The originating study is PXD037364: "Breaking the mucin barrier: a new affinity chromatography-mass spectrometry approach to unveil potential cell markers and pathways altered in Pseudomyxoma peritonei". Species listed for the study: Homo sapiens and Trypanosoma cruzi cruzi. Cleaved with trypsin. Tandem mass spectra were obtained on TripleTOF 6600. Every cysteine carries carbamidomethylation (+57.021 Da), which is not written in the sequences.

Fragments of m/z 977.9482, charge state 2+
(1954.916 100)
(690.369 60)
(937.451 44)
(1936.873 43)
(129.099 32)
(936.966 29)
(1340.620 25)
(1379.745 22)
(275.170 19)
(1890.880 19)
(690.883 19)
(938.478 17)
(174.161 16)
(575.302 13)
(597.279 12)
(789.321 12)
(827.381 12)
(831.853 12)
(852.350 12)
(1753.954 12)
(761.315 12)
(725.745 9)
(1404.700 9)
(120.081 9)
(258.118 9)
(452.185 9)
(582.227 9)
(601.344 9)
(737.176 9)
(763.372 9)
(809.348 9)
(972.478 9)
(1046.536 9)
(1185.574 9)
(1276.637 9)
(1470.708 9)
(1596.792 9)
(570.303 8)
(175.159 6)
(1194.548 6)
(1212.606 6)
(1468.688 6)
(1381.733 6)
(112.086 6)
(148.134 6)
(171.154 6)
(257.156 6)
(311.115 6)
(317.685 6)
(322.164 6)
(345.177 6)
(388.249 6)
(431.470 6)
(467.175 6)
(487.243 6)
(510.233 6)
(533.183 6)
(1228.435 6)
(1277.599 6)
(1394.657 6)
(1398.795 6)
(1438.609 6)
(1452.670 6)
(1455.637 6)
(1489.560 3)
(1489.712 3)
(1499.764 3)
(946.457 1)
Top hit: ENDKQETWM[Oxidation]LM[Oxidation]ELQK
Confidence: strong
Chemical formula: C82H131N21O30S2 | Theoretical neutral mass: 1953.8812 Da | Error: +0.3 ppm | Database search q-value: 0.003 | Neutral mass: 1953.882 Da
Ion assignments:
m/z 275.170: y2+
m/z 388.249: y3+
m/z 1340.620: y10+
m/z 1468.688: y11+
m/z 1596.792: y12+
m/z 1438.609: b11+
m/z 1046.536: y8-CH4SO+
m/z 1194.548: y9-NH3+
m/z 597.279: y9-H2O++
m/z 831.853: b13-H2O++